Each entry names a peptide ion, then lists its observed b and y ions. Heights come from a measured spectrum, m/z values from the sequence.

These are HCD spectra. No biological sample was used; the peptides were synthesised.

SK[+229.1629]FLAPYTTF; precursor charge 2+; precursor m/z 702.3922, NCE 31
166.086 / 7 = y1
267.134 / 12 = y2
368.182 / 3 = y3
388.747 / 2 = b5++
437.273 / 5 = b6++
445.297 / 9 = b2
518.805 / 2 = b7++
569.329 / 2 = b8++
592.366 / 22 = b3
628.298 / 13 = y5
699.335 / 2 = y6
705.450 / 49 = b4
776.487 / 100 = b5
873.540 / 2 = b6
1036.603 / 13 = b7
1137.651 / 4 = b8

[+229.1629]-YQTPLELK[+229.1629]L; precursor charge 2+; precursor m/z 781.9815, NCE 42
366.247 / 5 = y4++
393.234 / 83 = b1
489.360 / 48 = y2
521.292 / 100 = b2
602.444 / 36 = y3
622.340 / 55 = b3
716.434 / 6 = b8++
719.393 / 1 = b4
731.486 / 20 = y4
832.477 / 12 = b5
844.570 / 6 = y5
941.623 / 45 = y6
961.519 / 24 = b6
1042.671 / 10 = y7
1074.603 / 8 = b7
1170.729 / 4 = y8

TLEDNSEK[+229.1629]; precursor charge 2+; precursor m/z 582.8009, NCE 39
215.139 / 88 = b2
376.276 / 100 = y1
505.318 / 71 = y2
592.350 / 90 = y3
706.393 / 56 = y4
821.420 / 41 = y5
950.463 / 60 = y6

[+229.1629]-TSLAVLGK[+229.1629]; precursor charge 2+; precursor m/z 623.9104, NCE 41
331.218 / 27 = b1
376.276 / 30 = y1
418.250 / 46 = b2
433.297 / 53 = y2
531.334 / 52 = b3
546.381 / 49 = y3
602.371 / 100 = b4
645.450 / 24 = y4
701.440 / 53 = b5
716.487 / 25 = y5
814.524 / 17 = b6
829.571 / 8 = y6
871.545 / 6 = b7
916.603 / 12 = y7

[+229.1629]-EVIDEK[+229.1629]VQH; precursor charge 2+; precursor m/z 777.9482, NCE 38
156.077 / 35 = y1
359.213 / 62 = b1
458.281 / 39 = b2
571.365 / 23 = b3
586.850 / 43 = b6++
636.384 / 57 = b7++
686.392 / 95 = b4
700.414 / 100 = b8++
740.462 / 17 = y4
815.435 / 21 = b5
869.504 / 33 = y5
984.531 / 18 = y6
1097.615 / 18 = y7
1196.684 / 9 = y8

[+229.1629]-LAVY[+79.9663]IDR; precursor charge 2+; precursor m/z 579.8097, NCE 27
175.119 / 100 = y1
290.146 / 4 = y2
343.254 / 32 = b1
414.291 / 11 = b2
513.360 / 12 = b3
646.260 / 7 = y4
745.328 / 7 = y5
756.389 / 13 = b4
816.365 / 30 = y6
869.474 / 7 = b5
984.500 / 71 = b6

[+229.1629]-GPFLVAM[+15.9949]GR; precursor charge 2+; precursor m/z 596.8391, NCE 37
175.119 / 29 = y1
232.140 / 24 = y2
287.192 / 39 = b1
384.244 / 3 = b2
450.213 / 2 = y4
531.313 / 37 = b3
549.281 / 3 = y5
644.397 / 100 = b4
662.365 / 2 = y6
743.465 / 55 = b5
809.434 / 2 = y7
814.502 / 43 = b6
906.487 / 3 = y8
961.538 / 1 = b7

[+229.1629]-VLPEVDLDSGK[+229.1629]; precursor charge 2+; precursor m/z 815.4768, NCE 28
329.239 / 52 = b1
376.276 / 6 = y1
433.297 / 8 = y2
442.323 / 100 = b2
520.329 / 50 = y3
594.819 / 6 = y9++
635.356 / 7 = y4
651.361 / 13 = y10++
668.418 / 9 = b4
748.440 / 29 = y5
767.486 / 4 = b5
863.467 / 8 = y6
882.513 / 22 = b6
962.536 / 10 = y7
995.597 / 3 = b7
1091.578 / 3 = y8
1110.624 / 28 = b8
1188.631 / 78 = y9
1301.715 / 23 = y10

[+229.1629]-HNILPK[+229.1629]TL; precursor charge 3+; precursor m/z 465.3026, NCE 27
132.102 / 1 = y1
233.150 / 4 = y2
241.140 / 21 = b2++
297.682 / 88 = b3++
344.234 / 19 = y4++
354.224 / 14 = b4++
367.229 / 4 = b1
400.776 / 6 = y5++
481.272 / 20 = b2
581.379 / 6 = b6++
590.407 / 5 = y3
594.356 / 38 = b3
687.460 / 100 = y4
707.440 / 10 = b4
800.544 / 6 = y5

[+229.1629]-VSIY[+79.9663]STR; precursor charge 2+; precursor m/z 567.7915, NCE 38
175.119 / 100 = y1
276.167 / 11 = y2
329.239 / 64 = b1
363.199 / 10 = y3
416.271 / 36 = b2
529.355 / 63 = b3
606.228 / 8 = y4
719.312 / 11 = y5
772.384 / 35 = b4
806.344 / 71 = y6
859.416 / 16 = b5

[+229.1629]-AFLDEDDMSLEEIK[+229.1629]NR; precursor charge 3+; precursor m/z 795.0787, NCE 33
175.119 / 50 = y1
301.207 / 50 = b1
444.777 / 50 = y5++
674.876 / 100 = y9++
676.387 / 100 = b4
732.390 / 50 = y10++
1035.483 / 100 = b7

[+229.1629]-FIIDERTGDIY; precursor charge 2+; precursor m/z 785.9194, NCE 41
182.081 / 6 = y1
295.165 / 3 = y2
377.239 / 94 = b1
490.323 / 64 = b2
502.292 / 5 = b6++
581.327 / 2 = b8++
603.407 / 32 = b3
638.840 / 40 = b9++
695.382 / 2 = b10++
718.434 / 99 = b4
724.362 / 19 = y6
847.476 / 19 = b5
853.405 / 100 = y7
968.432 / 7 = y8
1081.516 / 7 = y9
1194.600 / 10 = y10

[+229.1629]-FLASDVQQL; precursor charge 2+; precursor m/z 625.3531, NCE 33
132.102 / 3 = y1
260.160 / 11 = y2
377.239 / 4 = b1
388.219 / 1 = y3
490.323 / 9 = b2
561.360 / 13 = b3
648.392 / 7 = b4
763.419 / 100 = b5
862.487 / 42 = b6
990.546 / 27 = b7

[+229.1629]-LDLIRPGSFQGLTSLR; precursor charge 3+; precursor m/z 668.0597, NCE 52
175.119 / 44 = y1
288.203 / 5 = y2
343.254 / 13 = b1
375.235 / 5 = y3
420.779 / 2 = b5++
458.281 / 100 = b2
476.283 / 4 = y4
497.816 / 1 = b7++
541.332 / 5 = b8++
571.365 / 32 = b3
589.367 / 2 = y5
614.866 / 3 = b9++
646.388 / 8 = y6
678.896 / 5 = b10++
684.449 / 9 = b4
707.406 / 4 = b11++
774.447 / 3 = y7
921.515 / 2 = y8
1008.547 / 1 = y9
1065.569 / 3 = y10
1162.621 / 7 = y11